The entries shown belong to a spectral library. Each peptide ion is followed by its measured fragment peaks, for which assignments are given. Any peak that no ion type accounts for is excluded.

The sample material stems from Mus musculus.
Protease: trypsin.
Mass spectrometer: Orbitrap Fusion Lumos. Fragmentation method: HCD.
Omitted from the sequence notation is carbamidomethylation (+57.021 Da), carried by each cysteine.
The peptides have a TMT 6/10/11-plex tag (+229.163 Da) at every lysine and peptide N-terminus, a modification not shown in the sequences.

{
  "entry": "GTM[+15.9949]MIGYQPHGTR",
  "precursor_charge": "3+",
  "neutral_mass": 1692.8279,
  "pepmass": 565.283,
  "mz_array": [136.076,175.119,207.124,230.170,235.119,235.627,284.154,333.188,339.669,370.229,388.239,453.220,470.247,471.277,535.275,550.274,567.300,602.317,638.320,666.315,678.333,695.358,715.400,751.405,772.422,779.399,836.421,858.421,859.424,898.416,915.443,935.487,936.488,999.484,1028.525,1063.545],
  "intensity_array": [60.69,17.20,6.95,13.13,19.01,12.20,9.88,26.95,5.36,9.58,25.66,7.13,22.27,23.82,90.67,11.83,100.00,37.21,20.21,63.04,13.84,13.54,7.14,6.28,33.01,11.30,28.81,10.79,11.71,8.94,49.27,7.21,8.29,6.51,6.92,5.54],
  "assignment": ["Y immonium","y1","internal-PH-CO","intact tag","internal-PH","y4(2+)","y5(2+)","y3","y6-NH3(2+)","b2-H2O","b2","y4-NH3","y4","b3-CH4SO","b3","y5-NH3","y5","b4-CH4SO","a4","b4","y6-NH3","y6","b5-CH4SO","a5","b6-CH4SO","b5","b6","y7","y7+i","y8-NH3","y8","b7-CH4SO","b7-CH4SO+i","b7","y9","b8-CH4SO"]
}
Reliability: 99%

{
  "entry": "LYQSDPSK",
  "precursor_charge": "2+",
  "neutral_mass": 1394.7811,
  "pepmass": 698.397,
  "mz_array": [136.076,230.170,292.130,315.260,343.254,376.276,463.308,478.323,506.318,542.350,560.361,606.382,634.377,675.388,689.393,689.886,693.413,721.408,762.420,818.424,819.409,836.435,872.468,873.451,890.477,1020.521,1053.541],
  "intensity_array": [2.43,46.75,1.17,15.66,23.56,12.71,4.96,4.35,15.69,2.08,100.00,4.24,12.18,4.85,2.16,2.46,2.33,5.55,9.82,3.16,2.00,67.77,1.38,2.68,5.57,2.13,12.67],
  "assignment": ["Y immonium","intact tag","internal-YQ","a1","b1","y1","y2","a2","b2","y3-H2O","y3","a3","b3","y4","precursor-H2O(2+)","precursor-NH3(2+)","a4","b4","y5","b5-H2O","b5-NH3","b5","y6-H2O","y6-NH3","y6","b7","y7"]
}
Reliability: 99%

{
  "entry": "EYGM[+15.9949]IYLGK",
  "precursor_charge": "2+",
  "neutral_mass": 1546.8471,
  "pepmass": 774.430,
  "mz_array": [136.076,230.170,331.218,359.213,376.276,433.298,494.282,522.277,546.382,579.298,662.335,709.445,726.334,742.432,811.422,822.529,839.417,905.566,938.483,962.588,1002.480,1051.567,1108.588,1115.565,1125.650,1189.653],
  "intensity_array": [2.01,26.12,11.27,20.85,8.60,18.05,10.56,9.49,13.04,12.01,17.48,18.14,4.09,100.00,1.78,7.47,2.95,4.82,17.64,10.46,2.51,10.61,3.53,1.25,13.50,1.40],
  "assignment": ["Y immonium","intact tag","a1","b1","y1","y2","a2","b2","y3","b3","b4-CH4SO","y4","b4","precursor-CH4SO(2+)","a5","y5","b5","y6-CH4SO","b6-CH4SO","y7-CH4SO","b6","b7-CH4SO","b8-CH4SO","b7","y8-CH4SO","y8"]
}
Reliability: 99%

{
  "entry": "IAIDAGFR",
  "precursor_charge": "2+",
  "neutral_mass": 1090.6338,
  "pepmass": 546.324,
  "mz_array": [120.081,157.134,158.093,175.119,177.102,185.129,205.097,230.170,244.093,276.135,300.156,305.161,315.260,322.188,343.255,362.183,371.193,379.209,386.297,391.161,414.292,432.236,433.220,450.246,499.381,527.376,537.320,548.247,565.273,642.403,678.357,685.445,713.440,732.368,742.467,749.394,752.450,770.461,889.534,917.531],
  "intensity_array": [20.78,2.19,9.84,21.84,4.41,1.35,1.85,38.92,2.00,1.32,3.61,9.01,15.19,2.16,18.73,7.26,1.03,3.11,2.50,1.17,24.01,1.83,8.11,100.00,3.20,12.83,1.41,4.47,5.44,74.46,5.04,1.69,12.37,1.57,1.54,26.95,1.01,35.82,6.16,2.49],
  "assignment": ["F immonium","internal-AI-CO","y1-NH3","y1","internal-GF-CO","internal-AI","internal-GF","intact tag","internal-DAG","internal-AGF","internal-AID","y2-NH3","a1","y2","b1","y3-NH3","internal-AIDA","y3","a2","internal-DAGF","b2","y4-H2O","y4-NH3","y4","a3","b3","precursor-H2O(2+)","y5-NH3","y5","b4","y6","a5","b5","y7-NH3","a6","y7","b6-H2O","b6","a7","b7"]
}
Reliability: 99%